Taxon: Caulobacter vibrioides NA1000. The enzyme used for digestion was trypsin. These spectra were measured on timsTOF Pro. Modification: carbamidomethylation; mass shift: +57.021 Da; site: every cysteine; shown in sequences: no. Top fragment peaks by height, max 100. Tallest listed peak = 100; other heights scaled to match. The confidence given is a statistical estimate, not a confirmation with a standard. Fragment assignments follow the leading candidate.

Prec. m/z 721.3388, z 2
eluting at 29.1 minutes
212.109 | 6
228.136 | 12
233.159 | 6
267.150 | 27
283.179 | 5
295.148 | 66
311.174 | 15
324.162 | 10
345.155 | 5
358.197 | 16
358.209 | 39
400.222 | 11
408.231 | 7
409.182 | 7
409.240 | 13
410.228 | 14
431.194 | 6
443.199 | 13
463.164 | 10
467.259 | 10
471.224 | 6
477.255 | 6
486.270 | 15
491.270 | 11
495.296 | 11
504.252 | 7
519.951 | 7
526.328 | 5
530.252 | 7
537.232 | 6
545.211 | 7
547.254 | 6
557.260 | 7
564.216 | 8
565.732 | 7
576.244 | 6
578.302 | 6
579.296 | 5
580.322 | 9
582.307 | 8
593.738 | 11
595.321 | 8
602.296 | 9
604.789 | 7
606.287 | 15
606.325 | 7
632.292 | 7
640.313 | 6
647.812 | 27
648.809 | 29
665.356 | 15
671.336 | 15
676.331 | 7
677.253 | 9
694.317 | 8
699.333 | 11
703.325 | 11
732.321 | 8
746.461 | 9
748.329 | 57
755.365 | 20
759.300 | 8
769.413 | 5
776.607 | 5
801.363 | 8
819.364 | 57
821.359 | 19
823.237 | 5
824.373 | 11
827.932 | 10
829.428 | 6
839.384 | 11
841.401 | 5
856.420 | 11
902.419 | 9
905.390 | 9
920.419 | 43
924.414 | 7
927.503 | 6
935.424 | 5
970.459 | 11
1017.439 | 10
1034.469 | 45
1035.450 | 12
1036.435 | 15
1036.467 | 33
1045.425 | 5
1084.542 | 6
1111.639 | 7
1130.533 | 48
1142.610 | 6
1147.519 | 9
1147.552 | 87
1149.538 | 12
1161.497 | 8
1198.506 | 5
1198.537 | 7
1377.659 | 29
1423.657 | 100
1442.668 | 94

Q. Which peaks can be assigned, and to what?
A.
358.209	y3
486.270	y4
748.329	y6
819.364	y7
920.419	y8
1034.469	y9
1147.552	y10
647.812	y11²⁺
295.148	b2
408.231	b3
841.401	b7
1198.506	b10
801.363	y7-H2O
856.420	y8-CH4SO
902.419	y8-H2O
970.459	y9-CH4SO
1017.439	y9-NH3
1130.533	y10-NH3
504.252	b4-H2O
606.287	b5-NH3
824.373	b7-NH3
267.150	a2
400.222	internal-LNTA

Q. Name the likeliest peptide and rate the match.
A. FFLNTAM[+15.9949]DQNPK - 0.99

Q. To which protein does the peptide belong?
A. Flagellar hook-associated protein 1 (flaN, A0A0H3C503), residues 559 to 570.